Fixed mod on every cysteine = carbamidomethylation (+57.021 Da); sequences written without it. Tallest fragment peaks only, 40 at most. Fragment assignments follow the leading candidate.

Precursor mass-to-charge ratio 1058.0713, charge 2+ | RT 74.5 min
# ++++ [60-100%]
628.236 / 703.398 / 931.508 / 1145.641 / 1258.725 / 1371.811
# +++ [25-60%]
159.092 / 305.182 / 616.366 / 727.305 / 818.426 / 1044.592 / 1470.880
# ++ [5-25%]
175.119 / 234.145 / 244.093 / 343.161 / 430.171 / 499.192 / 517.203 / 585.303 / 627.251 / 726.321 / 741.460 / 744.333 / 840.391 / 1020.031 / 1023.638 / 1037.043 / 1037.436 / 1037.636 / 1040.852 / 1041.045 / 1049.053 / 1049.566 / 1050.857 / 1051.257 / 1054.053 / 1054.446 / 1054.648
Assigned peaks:
  234.145 y2 +SK
  305.182 y3 +A
  616.366 y6 +PTI
  703.398 y7 +S
  818.426 y8 +D
  931.508 y9 +L
  1044.592 y10 +L
  1145.641 y11 +T
  1258.725 y12 +L
  1371.811 y13 +L
  1470.880 y14 +V
  744.333 b6
  499.192 b4-17
  627.251 b5-18
  628.236 b5-17
  726.321 b6-18
  727.305 b6-17
  840.391 b7-17
  1049.566 parent-17(2+)
  244.093 internal NE
  343.161 internal NEV
  430.171 internal WNE
  517.203 internal SWNE
  159.092 W immonium
Call: QSWNEVLLTLLDSPTIASK, 99%
Chemical formula: C95H155N23O31; Precursor error: +1.0 ppm; Taxon: Synechocystis sp.; Observed mass: 2114.128 Da

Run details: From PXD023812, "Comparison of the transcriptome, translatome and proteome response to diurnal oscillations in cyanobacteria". Species of origin: Synechocystis sp. PCC 6803 substr. GT-I. The proteins had been digested by trypsin. Measured on Q Exactive HF (HCD).